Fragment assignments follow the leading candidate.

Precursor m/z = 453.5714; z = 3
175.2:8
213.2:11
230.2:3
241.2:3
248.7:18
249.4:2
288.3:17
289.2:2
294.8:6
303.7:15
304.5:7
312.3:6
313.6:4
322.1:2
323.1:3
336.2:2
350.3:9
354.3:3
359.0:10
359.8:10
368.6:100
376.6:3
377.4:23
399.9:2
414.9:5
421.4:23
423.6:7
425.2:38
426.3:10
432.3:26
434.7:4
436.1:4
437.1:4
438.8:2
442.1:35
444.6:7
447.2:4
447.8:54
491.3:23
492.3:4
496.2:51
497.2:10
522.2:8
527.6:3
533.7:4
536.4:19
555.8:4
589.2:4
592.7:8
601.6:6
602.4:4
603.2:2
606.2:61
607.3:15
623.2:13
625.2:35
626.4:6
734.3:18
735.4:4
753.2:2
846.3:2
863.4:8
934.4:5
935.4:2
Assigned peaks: 175.2: y1 +R, 288.3: y2 +I, 425.2: y3 +H, 213.2: y3++, 496.2: y4 +A, 248.7: y4++, 625.2: y5 +E, 377.4: y6++ +Q, 434.7: y7++ +D, 491.3: b2 +[+229.1629]-FN, 606.2: b3 +D, 734.3: b4 +Q, 863.4: b5 +E, 432.3: b5++, 934.4: b6 +A, 536.4: b7++ +H, 592.7: b8++ +I, 447.8: prec-H2O+++, 426.3: y3 iso1, 492.3: b2 iso1, 497.2: y4 iso1, 607.3: b3 iso1, 626.4: y5 iso1, 935.4: b6 iso1
Putative IDs: {"[+229.1629]-FNDQEAHIR": "99%"}
Mods: a TMT 6/10/11-plex tag on the N-terminus | Formula: C56[13C]4H92N17[15N]O18 | Precursor mass error: -1.3 ppm | Protein: Sister chromatid cohesion protein PDS5 B-B (PAPYR_274, A0ABQ8UVB2) | Taxon: Paratrimastix pyriformis | Precursor neutral mass: 1357.692 Da | Residues the ladder does not order: F1-N2

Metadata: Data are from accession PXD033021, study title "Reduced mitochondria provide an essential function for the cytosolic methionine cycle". Taxonomy: Paratrimastix pyriformis. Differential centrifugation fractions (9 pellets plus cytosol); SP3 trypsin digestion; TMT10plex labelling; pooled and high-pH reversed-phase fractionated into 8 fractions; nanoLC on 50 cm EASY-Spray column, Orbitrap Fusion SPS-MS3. Experimental condition: material: cells; tmt channels: differential centrifugation subcellular fractions (LOPIT). The proteins were cleaved with trypsin. The instrument in this experiment was Orbitrap Fusion; ions were fragmented by CID. Fragment tolerance: 0.5 m/z.